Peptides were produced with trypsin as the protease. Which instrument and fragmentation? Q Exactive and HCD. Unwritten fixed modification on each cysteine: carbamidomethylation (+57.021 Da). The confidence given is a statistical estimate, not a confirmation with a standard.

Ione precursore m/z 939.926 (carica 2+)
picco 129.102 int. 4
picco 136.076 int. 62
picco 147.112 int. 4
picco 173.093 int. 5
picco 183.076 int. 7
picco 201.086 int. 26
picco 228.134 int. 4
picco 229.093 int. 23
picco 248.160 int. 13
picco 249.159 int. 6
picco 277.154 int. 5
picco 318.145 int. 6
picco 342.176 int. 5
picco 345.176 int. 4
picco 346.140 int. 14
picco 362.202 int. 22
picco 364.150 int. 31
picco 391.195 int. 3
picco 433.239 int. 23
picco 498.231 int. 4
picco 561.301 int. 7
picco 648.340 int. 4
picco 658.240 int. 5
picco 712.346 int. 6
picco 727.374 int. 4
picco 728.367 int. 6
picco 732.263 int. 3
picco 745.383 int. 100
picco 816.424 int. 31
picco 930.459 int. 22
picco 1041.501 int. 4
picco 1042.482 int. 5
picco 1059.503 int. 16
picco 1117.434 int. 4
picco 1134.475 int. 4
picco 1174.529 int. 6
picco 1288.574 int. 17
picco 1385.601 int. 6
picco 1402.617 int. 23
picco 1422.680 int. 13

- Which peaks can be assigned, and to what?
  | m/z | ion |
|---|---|
| 147.112 | y1 |
| 248.160 | y2 |
| 362.202 | y3 |
| 433.239 | y4 |
| 561.301 | y5 |
| 745.383 | y7 |
| 816.424 | y8 |
| 930.459 | y9 |
| 1059.503 | y10 |
| 1174.529 | y11 |
| 1288.574 | y12 |
| 1402.617 | y13 |
| 201.086 | b2 |
| 364.150 | b3 |
| 1134.475 | b10 |
| 129.102 | y1-H2O |
| 345.176 | y3-NH3 |
| 727.374 | y7-H2O |
| 1041.501 | y10-H2O |
| 1042.482 | y10-NH3 |
| 1385.601 | y13-NH3 |
| 183.076 | b2-H2O |
| 346.140 | b3-H2O |
| 1117.434 | b10-NH3 |
| 173.093 | a2 |
| 228.134 | LN internal |
| 229.093 | NN internal |
| 249.159 | YL-CO internal |
| 277.154 | YL internal |
| 342.176 | LNN internal |
| 391.195 | YLN internal |
| 498.231 | PSQAN internal |
| 136.076 | Y immonium |

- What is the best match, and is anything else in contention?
  EAYLNNDENAPSQANTK [99%]

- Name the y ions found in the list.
  y1, y2, y3, y4, y5, y7, y8, y9, y10, y11, y12 and y13.